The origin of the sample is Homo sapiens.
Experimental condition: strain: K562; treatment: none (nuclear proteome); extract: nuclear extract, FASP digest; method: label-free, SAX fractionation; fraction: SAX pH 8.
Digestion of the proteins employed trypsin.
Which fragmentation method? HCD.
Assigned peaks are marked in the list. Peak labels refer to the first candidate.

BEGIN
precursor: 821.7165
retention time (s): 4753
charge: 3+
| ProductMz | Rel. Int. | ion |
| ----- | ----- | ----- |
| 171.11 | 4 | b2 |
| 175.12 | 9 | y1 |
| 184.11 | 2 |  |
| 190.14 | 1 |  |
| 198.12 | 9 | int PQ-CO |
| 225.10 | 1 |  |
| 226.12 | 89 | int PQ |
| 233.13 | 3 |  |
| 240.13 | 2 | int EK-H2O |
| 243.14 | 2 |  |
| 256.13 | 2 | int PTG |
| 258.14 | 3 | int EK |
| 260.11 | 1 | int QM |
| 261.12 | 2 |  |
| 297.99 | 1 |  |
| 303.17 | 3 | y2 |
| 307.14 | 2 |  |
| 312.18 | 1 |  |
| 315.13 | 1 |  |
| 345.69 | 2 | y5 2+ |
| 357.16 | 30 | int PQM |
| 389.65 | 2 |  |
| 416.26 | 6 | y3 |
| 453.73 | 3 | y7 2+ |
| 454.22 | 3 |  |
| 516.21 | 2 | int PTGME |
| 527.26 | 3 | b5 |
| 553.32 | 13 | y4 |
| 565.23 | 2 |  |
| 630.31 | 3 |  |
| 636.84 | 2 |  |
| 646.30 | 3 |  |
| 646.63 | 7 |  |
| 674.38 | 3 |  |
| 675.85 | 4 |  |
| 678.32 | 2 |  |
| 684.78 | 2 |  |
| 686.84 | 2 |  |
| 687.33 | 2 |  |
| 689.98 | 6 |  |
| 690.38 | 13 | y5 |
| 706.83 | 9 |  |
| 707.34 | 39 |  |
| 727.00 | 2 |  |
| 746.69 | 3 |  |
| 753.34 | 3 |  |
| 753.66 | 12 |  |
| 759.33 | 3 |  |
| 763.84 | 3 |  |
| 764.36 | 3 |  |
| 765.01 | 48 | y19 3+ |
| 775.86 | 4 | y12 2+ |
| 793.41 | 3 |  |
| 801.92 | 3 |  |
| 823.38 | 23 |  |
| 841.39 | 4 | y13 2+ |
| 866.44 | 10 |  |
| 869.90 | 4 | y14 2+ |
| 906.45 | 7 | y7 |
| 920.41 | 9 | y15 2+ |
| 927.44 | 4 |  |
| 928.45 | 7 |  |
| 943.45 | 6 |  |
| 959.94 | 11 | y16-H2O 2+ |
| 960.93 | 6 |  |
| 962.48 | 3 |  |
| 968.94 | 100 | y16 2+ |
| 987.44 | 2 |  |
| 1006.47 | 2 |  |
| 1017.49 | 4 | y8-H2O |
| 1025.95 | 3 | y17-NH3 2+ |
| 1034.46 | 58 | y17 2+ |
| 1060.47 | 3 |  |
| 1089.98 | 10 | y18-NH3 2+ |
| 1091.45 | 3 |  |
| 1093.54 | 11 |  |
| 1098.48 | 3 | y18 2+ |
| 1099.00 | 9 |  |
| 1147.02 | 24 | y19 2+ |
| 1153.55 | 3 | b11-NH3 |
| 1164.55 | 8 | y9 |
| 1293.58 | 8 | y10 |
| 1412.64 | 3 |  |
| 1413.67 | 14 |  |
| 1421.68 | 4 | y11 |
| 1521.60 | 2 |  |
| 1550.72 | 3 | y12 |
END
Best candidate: AVPQMPTGMEKEEESEHHLQR (firm, 99%)
Molecular formula: C102H163N31O36S2 | Monoisotopic mass: 2462.1318 Da | Precursor mass error: -1.7 ppm | Bond coverage: 17 of 20 | Order not shown by the fragments: A1-V2, S15-E16